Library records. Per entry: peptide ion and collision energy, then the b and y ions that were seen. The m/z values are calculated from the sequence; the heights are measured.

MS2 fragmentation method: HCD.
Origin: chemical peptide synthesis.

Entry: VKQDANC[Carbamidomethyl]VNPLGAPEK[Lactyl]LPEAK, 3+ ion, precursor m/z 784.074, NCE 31
147.113	19	y1
218.150	27	y2
228.171	12	b2
347.193	6	y3
356.229	15	b3
444.245	100	y4
471.256	10	b4
492.274	79	y8++
527.793	6	y9++
556.303	3	y10++
557.329	20	y5
563.769	1	b10++
648.822	3	b12++
661.372	17	y12++
757.445	11	y6
816.367	4	b7
886.488	15	y7
983.541	97	y8
1054.578	12	y9
1111.599	90	y10
1126.073	6	y20++
1224.683	7	y11
1239.615	1	b11
1296.636	1	b12
1321.736	10	y12
1367.674	1	b13
1435.779	2	y13

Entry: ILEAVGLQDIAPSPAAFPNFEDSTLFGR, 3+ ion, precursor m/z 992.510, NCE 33
175.119	23	y1
227.175	8	b2
232.140	16	y2
356.218	7	b3
379.209	7	y3
427.255	9	b4
492.293	3	y4
526.324	6	b5
583.345	8	b6
593.341	3	y5
641.807	11	y11++
680.373	27	y6
696.429	6	b7
795.400	14	y7
824.488	5	b8
924.442	13	y8
939.515	10	b9
1052.599	6	b10
1071.510	14	y9
1123.636	6	b11
1185.553	11	y10
1282.606	100	y11
1429.675	19	y12
1500.712	7	y13
1668.802	6	y15
1852.886	4	y17

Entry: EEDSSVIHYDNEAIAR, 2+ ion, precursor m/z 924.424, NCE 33
175.119	71	y1
430.277	18	y4
544.760	44	y9++
548.183	13	b5
647.252	13	b6
673.363	52	y6
788.390	44	y7
951.453	87	y8
1088.512	100	y9
1201.596	41	y10

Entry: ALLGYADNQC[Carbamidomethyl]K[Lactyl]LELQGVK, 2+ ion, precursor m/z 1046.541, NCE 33
147.113	41	y1
185.128	93	b2
246.181	9	y2
298.213	16	b3
303.203	80	y3
355.234	38	b4
431.261	48	y4
518.297	11	b5
544.345	86	y5
673.388	100	y6
786.472	60	y7
986.588	49	y8
1794.869	9	y15

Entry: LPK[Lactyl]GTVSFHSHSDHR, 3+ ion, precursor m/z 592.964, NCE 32
175.119	71	y1
211.144	9	b2
312.178	100	y2
326.152	9	y5++
369.668	6	y6++
411.260	11	b3
438.197	9	y7++
468.282	1	b4
520.282	2	b9++
563.798	3	b10++
569.329	4	b5
604.781	1	y10++
632.328	3	b11++
651.296	12	y5
655.305	5	y11++
683.816	24	y12++
733.357	8	b13++
738.328	18	y6
755.430	1	b7
783.874	24	y13++
832.400	9	y14++
875.387	2	y7
1022.455	4	y8
1039.557	1	b9
1109.487	4	y9
1208.556	2	y10
1309.603	1	y11

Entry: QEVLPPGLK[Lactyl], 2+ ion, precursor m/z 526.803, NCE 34
258.108	73	b2
357.177	74	b3
470.261	100	b4
567.314	3	b5
583.345	15	y5